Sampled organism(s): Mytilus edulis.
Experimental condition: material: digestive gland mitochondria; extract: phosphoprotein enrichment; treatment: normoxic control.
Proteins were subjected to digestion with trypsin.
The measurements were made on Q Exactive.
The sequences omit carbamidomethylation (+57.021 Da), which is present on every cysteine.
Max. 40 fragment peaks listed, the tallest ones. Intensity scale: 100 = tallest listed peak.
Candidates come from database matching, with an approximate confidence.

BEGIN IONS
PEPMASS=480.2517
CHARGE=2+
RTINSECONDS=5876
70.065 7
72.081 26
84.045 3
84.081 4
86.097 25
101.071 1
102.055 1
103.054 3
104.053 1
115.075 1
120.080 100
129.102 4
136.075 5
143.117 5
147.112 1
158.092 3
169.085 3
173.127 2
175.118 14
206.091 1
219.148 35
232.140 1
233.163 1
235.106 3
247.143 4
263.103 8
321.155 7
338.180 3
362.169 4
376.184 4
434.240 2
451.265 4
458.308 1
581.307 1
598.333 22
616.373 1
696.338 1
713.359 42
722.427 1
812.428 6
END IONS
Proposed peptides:
1. FVDFLYR (99%)
Modified residues: none
Calculated monoisotopic mass: 958.4913 Da
Mass error: -2.5 ppm
Share of listed intensity explained: 88%
Bond coverage: 6 of 6
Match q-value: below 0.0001
Protein: Fe-S oxidoreductase (MEDL_30065, A0A8S3SE58)
Organism: Mytilus edulis
Identified fragments:
imm(V): 72.081
imm(L/I): 86.097
imm(F): 120.080
imm(Y): 136.075
y1-NH3: 158.092
y1: 175.118
a2: 219.148
int DF-CO: 235.106
b2: 247.143
int DF: 263.103
y2-NH3: 321.155
y2: 338.180
b3: 362.169
int DFL: 376.184
y3-NH3: 434.240
y3: 451.265
y4-NH3: 581.307
y4: 598.333
y5-NH3: 696.338
y5: 713.359
y6: 812.428